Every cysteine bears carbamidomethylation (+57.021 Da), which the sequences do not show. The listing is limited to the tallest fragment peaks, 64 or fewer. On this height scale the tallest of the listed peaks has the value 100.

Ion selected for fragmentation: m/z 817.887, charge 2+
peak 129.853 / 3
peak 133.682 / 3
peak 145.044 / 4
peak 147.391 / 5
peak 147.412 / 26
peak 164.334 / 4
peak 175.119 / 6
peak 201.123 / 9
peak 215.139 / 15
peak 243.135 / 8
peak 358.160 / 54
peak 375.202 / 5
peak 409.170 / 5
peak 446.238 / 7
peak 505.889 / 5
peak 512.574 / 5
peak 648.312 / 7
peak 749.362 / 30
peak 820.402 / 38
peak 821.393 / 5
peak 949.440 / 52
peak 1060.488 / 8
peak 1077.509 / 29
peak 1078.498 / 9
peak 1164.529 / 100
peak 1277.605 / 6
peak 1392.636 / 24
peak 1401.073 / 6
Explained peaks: 175.119 y1 +R; 375.202 y3 +AE; 446.238 y4 +A; 648.312 y6 +MA; 749.362 y7 +T; 820.402 y8 +A; 949.440 y9 +Q[Deamidated]; 1077.509 y10 +Q; 1164.529 y11 +S; 1277.605 y12 +L; 1392.636 y13 +D; 243.135 b2 +IE; 358.160 b3 +D; 1060.488 y10-NH3; 215.139 a2; 201.123 internal LS
Best candidate: IEDLSQQ[Deamidated]ATMAAAER, 98%
Modified residues: deamidation on Q7
Backbone bonds with an ion: 11 of 14
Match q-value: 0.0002
Order not fixed by the main ion series: I1-E2, M10-A11, A13-E14

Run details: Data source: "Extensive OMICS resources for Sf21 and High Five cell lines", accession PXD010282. The study covers Spodoptera frugiperda and Trichoplusia ni. Sample conditions: strain: High Five; material: cells; extract: tryptic peptides, high pH reversed-phase prefractionated; method: MaxQuant Andromeda peak list, HCD FTMS. The enzyme used for digestion was trypsin. The peak lists were processed by MaxQuant, which moves fragments of known charge to their 1+ m/z.